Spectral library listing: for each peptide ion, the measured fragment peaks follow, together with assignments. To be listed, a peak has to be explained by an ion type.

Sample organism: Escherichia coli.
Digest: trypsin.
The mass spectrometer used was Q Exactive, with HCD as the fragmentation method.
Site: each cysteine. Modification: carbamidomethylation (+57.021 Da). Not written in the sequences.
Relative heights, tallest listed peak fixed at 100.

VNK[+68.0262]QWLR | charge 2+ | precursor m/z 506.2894
101.071 (5) [imm Q]  112.087 (6) [imm R-NH3]  158.092 (11) [y(1)-NH3]  159.092 (9) [imm W]
175.119 (100) [y(1)]  186.123 (9) [a(2)]  197.092 (14) [b(2)-NH3]  214.119 (16) [b(2)]
288.203 (36) [y(2)]  393.213 (11) [b(3)-NH3]  399.735 (7) [y(5)++]  410.241 (21) [b(3)]
439.233 (6) [int. NK[+68.0262]Q]  456.756 (5) [y(6)++]  457.256 (6) [y(3)-NH3]  474.283 (53) [y(3)]
521.276 (6) [b(4)-NH3]  584.332 (8) [y(4)-H2O]  585.316 (15) [y(4)-NH3]  602.341 (77) [y(4)]
798.463 (81) [y(5)]  895.479 (18) [y(6)-NH3]  912.505 (69) [y(6)]
Assignment confidence: very high